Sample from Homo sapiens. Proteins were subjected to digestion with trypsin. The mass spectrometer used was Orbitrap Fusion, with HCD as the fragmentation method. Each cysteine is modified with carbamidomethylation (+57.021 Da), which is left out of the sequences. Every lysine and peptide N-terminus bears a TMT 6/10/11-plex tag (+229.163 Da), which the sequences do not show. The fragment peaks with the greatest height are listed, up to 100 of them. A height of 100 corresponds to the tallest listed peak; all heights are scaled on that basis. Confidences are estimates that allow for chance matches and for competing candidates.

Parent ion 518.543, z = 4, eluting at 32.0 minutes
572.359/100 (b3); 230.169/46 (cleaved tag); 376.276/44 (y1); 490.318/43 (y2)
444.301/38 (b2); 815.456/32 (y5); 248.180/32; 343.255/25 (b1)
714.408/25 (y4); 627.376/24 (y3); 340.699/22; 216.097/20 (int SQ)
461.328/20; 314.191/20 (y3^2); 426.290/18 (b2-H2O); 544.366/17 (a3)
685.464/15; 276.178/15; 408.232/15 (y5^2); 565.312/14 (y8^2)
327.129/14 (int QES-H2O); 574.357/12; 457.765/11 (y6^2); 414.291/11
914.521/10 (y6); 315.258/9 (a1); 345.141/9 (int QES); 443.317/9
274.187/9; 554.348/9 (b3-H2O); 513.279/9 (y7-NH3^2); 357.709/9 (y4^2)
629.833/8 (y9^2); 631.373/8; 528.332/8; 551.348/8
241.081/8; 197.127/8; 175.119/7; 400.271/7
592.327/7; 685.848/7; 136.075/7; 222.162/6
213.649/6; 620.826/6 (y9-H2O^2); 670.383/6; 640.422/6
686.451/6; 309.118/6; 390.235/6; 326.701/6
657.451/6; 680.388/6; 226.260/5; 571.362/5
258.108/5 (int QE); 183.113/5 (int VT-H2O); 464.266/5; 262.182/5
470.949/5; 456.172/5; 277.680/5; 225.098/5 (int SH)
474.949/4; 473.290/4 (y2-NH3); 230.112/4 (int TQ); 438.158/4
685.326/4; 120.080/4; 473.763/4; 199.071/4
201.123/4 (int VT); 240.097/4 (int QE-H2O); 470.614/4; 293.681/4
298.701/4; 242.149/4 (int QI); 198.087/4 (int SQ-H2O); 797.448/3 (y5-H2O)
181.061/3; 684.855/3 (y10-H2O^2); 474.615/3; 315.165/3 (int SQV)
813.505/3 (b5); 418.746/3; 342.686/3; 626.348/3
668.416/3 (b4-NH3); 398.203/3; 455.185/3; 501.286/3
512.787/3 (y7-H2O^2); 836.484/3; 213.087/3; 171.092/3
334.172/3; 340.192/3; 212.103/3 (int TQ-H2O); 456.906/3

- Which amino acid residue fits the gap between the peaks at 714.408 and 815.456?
  The distance between the peaks is 101.048, which fits the residue mass of threonine (T), 101.048.

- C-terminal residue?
  It is lysine (K).

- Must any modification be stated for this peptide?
  No modifications to list.

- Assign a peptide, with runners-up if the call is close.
  LTQIQESQVTSHNK
Confidence in the match: 0.99
Competing matches: -

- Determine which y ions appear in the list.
  y1, y2, y3, y4, y5, y6, y8 and y9.

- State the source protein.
  RNA polymerase-associated protein RTF1 homolog (RTF1, Q92541), residues 252 to 265.